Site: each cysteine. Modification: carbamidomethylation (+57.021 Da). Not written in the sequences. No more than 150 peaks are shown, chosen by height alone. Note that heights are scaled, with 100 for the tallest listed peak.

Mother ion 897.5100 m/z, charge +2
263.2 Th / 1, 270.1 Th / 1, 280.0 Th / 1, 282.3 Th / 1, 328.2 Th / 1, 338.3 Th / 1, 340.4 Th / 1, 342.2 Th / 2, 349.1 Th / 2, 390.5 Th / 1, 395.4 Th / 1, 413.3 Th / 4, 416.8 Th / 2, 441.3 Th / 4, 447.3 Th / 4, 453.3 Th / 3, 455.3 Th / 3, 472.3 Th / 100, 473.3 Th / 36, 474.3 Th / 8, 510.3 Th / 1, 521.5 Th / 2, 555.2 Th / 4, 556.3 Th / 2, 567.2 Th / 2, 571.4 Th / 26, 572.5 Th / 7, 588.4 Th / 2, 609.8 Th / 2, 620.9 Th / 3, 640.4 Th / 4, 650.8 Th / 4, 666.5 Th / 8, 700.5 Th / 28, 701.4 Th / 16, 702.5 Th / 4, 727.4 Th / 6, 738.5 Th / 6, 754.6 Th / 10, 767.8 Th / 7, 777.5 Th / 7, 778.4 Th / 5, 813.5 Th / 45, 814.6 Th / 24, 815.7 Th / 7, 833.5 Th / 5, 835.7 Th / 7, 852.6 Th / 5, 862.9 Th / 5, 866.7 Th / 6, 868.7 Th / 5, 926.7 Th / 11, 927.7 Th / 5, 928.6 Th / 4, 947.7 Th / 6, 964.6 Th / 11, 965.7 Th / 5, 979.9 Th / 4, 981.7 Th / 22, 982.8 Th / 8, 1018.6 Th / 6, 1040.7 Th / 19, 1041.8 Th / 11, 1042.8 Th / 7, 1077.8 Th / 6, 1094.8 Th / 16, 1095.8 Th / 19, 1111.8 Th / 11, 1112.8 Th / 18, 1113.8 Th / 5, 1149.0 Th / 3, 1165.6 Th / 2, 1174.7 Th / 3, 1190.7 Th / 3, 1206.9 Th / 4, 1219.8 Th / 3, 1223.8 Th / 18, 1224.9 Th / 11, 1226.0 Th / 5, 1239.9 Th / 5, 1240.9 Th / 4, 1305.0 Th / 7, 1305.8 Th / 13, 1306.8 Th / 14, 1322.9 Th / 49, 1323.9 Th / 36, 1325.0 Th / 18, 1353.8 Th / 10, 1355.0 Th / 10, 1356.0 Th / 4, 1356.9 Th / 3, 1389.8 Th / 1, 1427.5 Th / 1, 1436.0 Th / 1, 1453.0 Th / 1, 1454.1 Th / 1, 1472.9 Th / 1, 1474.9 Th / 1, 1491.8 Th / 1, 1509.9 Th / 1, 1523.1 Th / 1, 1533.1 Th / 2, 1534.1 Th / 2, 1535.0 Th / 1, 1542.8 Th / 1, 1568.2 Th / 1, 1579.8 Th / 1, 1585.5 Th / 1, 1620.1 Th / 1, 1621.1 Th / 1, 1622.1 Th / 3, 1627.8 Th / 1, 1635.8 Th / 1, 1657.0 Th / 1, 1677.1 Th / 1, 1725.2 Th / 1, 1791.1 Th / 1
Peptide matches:
  LDIVNQANIIEVPISR (confidence 0.99)
Mods: none
Elemental formula: C79H136N22O25
Calculated mass: 1793.0047 Da
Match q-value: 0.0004
Observed mass: 1793.005 Da
Residues the ladder does not order: L1-V4, P13-I14
Fragment ions: 472.3 = y4 | 571.4 = y5 | 700.5 = y6 | 813.5 = y7 | 926.7 = y8 | 1040.7 = y9 | 1111.8 = y10 | 1239.9 = y11 | 1353.8 = y12 | 441.3 = b4 | 754.6 = b7 | 868.7 = b8 | 981.7 = b9 | 1094.8 = b10 | 1223.8 = b11 | 1322.9 = b12 | 1533.1 = b14 | 1620.1 = b15 | 666.5 = b6-NH3 | 964.6 = b9-NH3 | 1077.8 = b10-NH3 | 1305.0 = b12-H2O | 1305.8 = b12-NH3 | 413.3 = a4 | 473.3 = y4 iso1 | 572.5 = y5 iso1 | 701.4 = y6 iso1 | 814.6 = y7 iso1 | 927.7 = y8 iso1 | 965.7 = b9-NH3 iso1 | 982.8 = b9 iso1 | 1041.8 = y9 iso1 | 1224.9 = b11 iso1 | 1240.9 = y11 iso1 | 1323.9 = b12 iso1 | 1355.0 = y12 iso1 | 1534.1 = b14 iso1

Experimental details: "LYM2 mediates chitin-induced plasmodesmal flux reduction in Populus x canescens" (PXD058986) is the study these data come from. Sample organism: Populus tremula x Populus alba. The proteins had been digested by trypsin. Spectra were acquired on LTQ Orbitrap Velos. Fragment m/z values are accurate only to about 0.5.